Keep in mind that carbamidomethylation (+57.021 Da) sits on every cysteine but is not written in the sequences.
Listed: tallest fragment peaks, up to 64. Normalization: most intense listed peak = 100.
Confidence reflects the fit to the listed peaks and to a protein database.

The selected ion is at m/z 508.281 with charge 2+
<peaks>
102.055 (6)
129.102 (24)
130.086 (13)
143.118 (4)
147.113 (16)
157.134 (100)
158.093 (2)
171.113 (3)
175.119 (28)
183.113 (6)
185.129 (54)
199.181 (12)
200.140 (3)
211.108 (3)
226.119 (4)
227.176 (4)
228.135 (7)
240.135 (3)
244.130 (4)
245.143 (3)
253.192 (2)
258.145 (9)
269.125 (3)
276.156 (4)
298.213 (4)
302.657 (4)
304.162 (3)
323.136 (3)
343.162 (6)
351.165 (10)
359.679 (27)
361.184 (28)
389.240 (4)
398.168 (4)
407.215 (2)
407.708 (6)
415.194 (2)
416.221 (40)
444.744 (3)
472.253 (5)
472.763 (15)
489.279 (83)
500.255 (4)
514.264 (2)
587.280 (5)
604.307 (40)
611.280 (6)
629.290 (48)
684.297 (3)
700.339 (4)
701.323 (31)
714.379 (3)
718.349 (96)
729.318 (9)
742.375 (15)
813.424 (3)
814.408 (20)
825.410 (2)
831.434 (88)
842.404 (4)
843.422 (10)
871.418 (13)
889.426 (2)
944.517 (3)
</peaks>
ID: ALLNDKGER, 99%
Monoisotopic mass: 1014.5458 Da | Bonds covered: 8 of 8 | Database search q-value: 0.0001 | Precursor neutral mass: 1014.547 Da
Peak assignments: 102.06 = Imm-E; 157.13 = a2; 158.09 = y1-NH3; 175.12 = y1; 185.13 = b2; 199.18 = int LL-CO; 200.14 = int LN-CO; 227.18 = int LL; 228.14 = int LN; 244.13 = int DK; 245.14 = y4++; 298.21 = b3; 302.66 = y5++; 304.16 = y2; 343.16 = int LND; 351.17 = y6-NH3++; 359.68 = y6++; 361.18 = y3; 407.22 = y7-H2O++; 407.71 = y7-NH3++; 415.19 = int NDKG; 416.22 = y7++; 472.25 = y4-NH3; 472.76 = y8++; 489.28 = y4; 587.28 = y5-NH3; 604.31 = y5; 700.34 = y6-H2O; 701.32 = y6-NH3; 718.35 = y6; 813.42 = y7-H2O; 814.41 = y7-NH3; 831.43 = y7; 944.52 = y8

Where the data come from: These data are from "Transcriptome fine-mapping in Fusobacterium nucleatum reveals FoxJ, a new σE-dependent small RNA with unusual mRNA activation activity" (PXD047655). The sample analysed here came from Fusobacterium nucleatum subsp. nucleatum ATCC 23726. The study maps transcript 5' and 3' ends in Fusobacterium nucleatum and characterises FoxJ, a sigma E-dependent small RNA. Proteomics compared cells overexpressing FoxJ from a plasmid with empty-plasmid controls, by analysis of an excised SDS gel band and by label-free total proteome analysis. Sample conditions: strain: ATCC 23726; material: cells; genome: NZ_CP028109.1. Proteins were cut into peptides with trypsin. Instrument = Orbitrap Fusion; fragmentation = HCD.